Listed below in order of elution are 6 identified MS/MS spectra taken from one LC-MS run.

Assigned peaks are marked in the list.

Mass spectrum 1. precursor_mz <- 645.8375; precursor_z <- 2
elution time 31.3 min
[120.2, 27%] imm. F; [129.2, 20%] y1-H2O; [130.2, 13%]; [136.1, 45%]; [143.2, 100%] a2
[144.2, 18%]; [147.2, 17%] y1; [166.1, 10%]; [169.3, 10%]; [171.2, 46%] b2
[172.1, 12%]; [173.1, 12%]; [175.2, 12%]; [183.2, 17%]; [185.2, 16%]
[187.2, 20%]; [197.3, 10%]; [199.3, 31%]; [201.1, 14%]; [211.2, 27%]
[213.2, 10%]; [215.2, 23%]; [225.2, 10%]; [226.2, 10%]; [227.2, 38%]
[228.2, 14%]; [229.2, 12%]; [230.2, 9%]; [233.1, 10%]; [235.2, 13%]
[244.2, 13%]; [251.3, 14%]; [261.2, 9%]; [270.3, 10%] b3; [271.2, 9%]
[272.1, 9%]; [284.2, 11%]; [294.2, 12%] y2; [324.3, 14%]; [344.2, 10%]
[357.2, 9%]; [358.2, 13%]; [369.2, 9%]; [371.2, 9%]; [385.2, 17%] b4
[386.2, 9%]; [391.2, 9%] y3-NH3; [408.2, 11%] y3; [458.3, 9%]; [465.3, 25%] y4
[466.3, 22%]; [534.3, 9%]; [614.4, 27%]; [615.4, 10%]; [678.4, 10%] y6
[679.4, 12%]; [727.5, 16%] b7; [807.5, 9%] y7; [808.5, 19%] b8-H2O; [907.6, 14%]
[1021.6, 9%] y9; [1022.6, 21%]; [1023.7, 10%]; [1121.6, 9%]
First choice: GIVDVENVGNFK
Chance of being right: 0.99
Mods: none
Cleavages seen: 10 of 11
Residues whose order the peaks leave open: G1-I2

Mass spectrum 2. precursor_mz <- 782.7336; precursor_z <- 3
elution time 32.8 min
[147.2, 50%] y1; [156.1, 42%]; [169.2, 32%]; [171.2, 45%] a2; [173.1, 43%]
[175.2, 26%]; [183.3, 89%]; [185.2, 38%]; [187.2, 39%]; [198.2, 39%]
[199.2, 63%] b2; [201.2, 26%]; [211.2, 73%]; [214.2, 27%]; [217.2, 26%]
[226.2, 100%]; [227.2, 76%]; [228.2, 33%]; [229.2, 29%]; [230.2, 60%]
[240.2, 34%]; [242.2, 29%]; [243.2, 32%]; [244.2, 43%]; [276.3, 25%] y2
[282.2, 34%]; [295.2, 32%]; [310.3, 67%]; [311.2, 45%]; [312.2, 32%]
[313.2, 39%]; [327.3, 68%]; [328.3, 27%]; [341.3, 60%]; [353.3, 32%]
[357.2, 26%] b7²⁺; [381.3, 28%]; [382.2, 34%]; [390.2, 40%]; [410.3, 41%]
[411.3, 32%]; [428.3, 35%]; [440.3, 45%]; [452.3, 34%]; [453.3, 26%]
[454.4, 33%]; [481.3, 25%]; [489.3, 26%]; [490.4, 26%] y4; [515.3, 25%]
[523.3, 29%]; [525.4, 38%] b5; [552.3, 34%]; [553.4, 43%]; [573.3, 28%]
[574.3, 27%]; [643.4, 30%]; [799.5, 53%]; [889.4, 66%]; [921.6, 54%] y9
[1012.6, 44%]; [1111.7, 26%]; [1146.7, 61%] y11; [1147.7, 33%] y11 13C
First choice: VVPQTTSQMDIPQSSSGLTIEK
Chance of being right: 0.90
Mods: none
Cleavages seen: 8 of 21
Residues whose order the peaks leave open: P3-T5, T6-S7, Q8-I11, P12-Q13, S14-L18, T19-I20

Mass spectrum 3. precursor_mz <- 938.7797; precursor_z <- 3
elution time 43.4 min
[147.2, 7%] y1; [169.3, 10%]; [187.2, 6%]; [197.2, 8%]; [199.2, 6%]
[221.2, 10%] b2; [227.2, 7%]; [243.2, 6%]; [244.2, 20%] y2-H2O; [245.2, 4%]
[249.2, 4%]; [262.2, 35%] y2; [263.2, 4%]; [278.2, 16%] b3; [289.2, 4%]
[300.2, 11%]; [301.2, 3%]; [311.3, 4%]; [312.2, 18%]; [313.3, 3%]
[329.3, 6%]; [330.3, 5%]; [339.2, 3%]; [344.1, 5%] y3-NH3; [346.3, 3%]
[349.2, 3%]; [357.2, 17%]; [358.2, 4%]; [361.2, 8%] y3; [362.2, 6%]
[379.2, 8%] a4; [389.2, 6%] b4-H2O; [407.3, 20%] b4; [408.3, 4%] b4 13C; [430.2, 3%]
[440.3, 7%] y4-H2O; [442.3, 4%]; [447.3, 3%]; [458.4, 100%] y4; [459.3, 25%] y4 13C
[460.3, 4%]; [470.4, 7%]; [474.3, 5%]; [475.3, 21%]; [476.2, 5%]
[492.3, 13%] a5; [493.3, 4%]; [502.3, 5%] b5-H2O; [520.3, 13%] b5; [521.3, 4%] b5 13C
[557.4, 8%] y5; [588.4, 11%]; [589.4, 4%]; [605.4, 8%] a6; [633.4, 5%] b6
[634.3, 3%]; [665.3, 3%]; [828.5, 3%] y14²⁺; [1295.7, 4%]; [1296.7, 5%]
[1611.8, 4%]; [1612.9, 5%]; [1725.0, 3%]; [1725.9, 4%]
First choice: YGGELILGGSDPNHYEGSFTYVPVDK
Chance of being right: 0.90
Mods: none
Cleavages seen: 11 of 25
Residues whose order the peaks leave open: Y1-G2, L7-P12, N13-Y21

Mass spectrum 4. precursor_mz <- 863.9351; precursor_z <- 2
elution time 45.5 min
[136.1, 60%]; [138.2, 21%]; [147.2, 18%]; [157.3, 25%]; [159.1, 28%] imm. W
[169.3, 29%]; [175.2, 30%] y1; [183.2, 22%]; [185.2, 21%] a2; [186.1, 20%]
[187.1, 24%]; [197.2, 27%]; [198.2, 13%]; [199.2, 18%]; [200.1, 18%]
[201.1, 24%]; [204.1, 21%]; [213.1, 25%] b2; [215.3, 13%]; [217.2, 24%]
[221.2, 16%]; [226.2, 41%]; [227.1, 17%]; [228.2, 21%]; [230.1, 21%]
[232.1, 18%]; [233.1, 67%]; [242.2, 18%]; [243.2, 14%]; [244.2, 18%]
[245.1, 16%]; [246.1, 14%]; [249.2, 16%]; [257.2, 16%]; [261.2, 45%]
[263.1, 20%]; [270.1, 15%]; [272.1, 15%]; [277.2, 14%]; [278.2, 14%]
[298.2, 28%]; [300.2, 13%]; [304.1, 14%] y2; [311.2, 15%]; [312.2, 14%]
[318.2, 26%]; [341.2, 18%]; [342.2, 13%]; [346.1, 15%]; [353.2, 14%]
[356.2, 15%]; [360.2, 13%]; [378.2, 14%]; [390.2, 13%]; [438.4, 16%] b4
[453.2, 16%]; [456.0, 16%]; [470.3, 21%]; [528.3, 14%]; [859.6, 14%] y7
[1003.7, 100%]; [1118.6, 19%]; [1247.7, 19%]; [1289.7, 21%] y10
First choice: LVPQDEWVDEIVER
Chance of being right: 0.90
Mods: none
Cleavages seen: 5 of 13
Residues whose order the peaks leave open: L1-V2, P3-Q4, D5-W7, V8-V12

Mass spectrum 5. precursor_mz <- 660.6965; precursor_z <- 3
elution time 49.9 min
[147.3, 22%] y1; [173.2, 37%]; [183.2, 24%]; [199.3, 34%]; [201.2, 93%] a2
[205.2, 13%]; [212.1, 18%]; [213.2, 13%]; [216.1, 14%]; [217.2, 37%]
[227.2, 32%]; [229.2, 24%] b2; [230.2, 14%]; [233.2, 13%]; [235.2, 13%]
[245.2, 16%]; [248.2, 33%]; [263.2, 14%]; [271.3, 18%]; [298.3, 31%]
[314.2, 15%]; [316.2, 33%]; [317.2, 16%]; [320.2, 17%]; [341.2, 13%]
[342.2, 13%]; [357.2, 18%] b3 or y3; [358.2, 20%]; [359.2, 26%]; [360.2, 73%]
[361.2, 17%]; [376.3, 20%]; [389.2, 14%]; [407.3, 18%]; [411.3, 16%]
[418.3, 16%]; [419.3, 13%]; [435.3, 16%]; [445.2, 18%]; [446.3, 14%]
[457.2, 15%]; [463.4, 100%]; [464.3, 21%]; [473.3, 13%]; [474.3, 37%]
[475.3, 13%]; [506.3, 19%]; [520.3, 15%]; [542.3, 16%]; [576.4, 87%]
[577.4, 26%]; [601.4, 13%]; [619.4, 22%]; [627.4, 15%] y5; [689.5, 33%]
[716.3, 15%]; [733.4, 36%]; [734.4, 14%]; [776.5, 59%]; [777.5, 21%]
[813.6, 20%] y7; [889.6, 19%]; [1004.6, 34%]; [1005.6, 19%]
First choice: DLQQLLLDDLADNRPLK
Chance of being right: 0.90
Mods: none
Cleavages seen: 4 of 16
Residues whose order the peaks leave open: D1-L2, Q3-L10, A11-D12, N13-L16

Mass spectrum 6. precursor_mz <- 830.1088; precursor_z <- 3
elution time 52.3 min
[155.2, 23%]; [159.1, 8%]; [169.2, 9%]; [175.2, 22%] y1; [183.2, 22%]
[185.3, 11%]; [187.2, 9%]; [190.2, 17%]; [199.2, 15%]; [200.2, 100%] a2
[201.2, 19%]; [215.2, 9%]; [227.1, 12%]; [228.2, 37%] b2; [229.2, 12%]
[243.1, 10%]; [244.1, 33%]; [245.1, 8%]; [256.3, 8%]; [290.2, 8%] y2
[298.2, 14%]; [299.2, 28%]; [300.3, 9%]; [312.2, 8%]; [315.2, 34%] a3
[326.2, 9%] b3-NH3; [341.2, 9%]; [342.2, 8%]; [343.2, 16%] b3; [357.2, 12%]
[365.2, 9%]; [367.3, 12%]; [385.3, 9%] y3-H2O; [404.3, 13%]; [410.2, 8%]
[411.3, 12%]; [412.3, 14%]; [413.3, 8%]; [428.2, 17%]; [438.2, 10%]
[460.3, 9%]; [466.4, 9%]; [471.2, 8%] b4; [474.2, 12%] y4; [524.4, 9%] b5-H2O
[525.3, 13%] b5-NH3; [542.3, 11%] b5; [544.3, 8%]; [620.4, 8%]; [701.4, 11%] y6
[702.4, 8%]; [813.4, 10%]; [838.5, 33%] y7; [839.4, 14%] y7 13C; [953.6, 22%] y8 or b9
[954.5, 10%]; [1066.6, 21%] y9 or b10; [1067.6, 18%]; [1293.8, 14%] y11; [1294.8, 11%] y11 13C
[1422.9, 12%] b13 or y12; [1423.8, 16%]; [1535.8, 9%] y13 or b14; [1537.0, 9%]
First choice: NIDQAILNALENIIDHNIAIDR
Chance of being right: 0.99
Mods: none
Cleavages seen: 10 of 21
Residues whose order the peaks leave open: N1-I2, I6-E11, N12-D15, N17-I18, A19-I20

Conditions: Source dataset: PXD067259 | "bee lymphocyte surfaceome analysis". The sample under study is from Apis mellifera. Sample details: material: hemocytes; extract: cell-surface tryptic shaving peptides. Digestion of the proteins employed trypsin. Instrument: Orbitrap Exploris 240; fragmentation: HCD. Expect fragment mass errors of up to 0.5 m/z.